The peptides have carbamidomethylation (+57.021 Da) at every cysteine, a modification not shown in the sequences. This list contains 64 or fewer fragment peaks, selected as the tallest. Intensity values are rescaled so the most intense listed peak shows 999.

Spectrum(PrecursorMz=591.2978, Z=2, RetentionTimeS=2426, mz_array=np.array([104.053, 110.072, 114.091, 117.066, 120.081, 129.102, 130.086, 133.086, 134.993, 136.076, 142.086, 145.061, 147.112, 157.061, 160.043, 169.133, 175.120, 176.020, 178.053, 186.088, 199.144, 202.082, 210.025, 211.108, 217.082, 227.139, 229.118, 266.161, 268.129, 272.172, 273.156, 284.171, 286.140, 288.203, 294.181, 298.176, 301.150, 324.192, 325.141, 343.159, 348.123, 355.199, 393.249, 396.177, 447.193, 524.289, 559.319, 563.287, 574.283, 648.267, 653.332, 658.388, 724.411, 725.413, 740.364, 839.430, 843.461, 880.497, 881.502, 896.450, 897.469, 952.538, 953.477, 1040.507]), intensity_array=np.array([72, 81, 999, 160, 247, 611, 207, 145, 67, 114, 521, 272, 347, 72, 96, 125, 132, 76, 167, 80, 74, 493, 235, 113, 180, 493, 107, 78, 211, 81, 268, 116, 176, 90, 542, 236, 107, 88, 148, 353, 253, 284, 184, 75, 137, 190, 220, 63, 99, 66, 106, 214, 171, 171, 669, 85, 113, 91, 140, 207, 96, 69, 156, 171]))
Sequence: (+42.01)-VSGGVSEMVFK, probability 0.99
PTMs: acetylation on the N-terminus
Formula: C52H84N12O17S
Matched intensity: 61%
Backbone bonds with an ion: 10 of 10
Observed mass: 1180.581 Da
Annotation: immonium M at 104.053 | a1 at 114.091 | internal SG-CO at 117.066 | immonium F at 120.081 | y1-H2O at 129.102 | y1-NH3 at 130.086 | b1 at 142.086 | internal SG at 145.061 | y1 at 147.112 | internal SGG at 202.082 | b2-H2O at 211.108 | internal SE at 217.082 | b2 at 229.118 | b3-H2O at 268.129 | b3 at 286.140 | y2 at 294.181 | internal SGGV at 301.150 | b4 at 343.159 | internal SEM at 348.123 | y3 at 393.249 | internal VSEM at 447.193 | y4 at 524.289 | y5 at 653.332 | y6 at 740.364 | y7 at 839.430 | y8 at 896.450 | y9 at 953.477 | y10 at 1040.507

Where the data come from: This sample is of Homo sapiens origin. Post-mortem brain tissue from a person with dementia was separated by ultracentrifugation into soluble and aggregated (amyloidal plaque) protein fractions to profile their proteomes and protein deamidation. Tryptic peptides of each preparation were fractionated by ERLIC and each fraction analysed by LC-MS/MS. Enzyme used for proteolysis: trypsin. Fragmentation = HCD.